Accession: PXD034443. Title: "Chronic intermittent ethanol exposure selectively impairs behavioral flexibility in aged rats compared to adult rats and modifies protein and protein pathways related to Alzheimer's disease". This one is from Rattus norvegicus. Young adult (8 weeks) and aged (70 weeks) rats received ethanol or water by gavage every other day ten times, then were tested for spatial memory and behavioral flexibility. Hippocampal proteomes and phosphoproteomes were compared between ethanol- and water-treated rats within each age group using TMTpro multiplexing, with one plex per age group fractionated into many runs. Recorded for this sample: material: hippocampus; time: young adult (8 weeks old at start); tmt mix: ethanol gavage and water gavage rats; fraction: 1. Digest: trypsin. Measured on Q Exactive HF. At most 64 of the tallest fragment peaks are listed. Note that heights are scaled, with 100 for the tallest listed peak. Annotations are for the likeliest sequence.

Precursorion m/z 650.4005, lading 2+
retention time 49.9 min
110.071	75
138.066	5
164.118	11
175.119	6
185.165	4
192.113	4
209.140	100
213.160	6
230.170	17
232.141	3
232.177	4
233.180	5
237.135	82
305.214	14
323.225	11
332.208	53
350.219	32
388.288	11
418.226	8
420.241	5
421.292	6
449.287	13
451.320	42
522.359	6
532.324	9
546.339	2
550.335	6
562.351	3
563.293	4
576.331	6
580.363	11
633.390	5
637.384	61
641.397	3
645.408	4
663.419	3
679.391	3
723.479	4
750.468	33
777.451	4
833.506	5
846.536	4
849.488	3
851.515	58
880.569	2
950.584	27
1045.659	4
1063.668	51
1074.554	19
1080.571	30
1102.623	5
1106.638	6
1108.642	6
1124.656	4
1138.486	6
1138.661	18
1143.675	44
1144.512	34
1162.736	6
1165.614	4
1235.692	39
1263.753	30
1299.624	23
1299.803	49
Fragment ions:
110.071  imm H
185.165  int VL-CO
209.140  a2
213.160  int VL
237.135  b2
305.214  intact tag
350.219  b3
421.292  a4
449.287  b4
451.320  y1
532.324  b5-H2O
550.335  b5
562.351  y2-H2O
580.363  y2
637.384  y3
641.397  parent-H2O²⁺
645.408  b6-H2O
663.419  b6
750.468  y4
833.506  y5-H2O
849.488  b8
851.515  y5
950.584  y6
1045.659  y7-H2O
1063.668  y7
1162.736  y8
1299.803  parent
Leading candidate: HVLVTLGEK(+304.21) 0.99
Modified residues: a TMTpro tag on K9
Elemental formula: C53[13C]7H103N13[15N]2O16
Theoretical neutral mass: 1298.7883 Da
Error: -1.4 ppm
Intensity explained: 61%
Cleavages seen: 8 of 8
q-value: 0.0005
Residues whose order the peaks leave open: none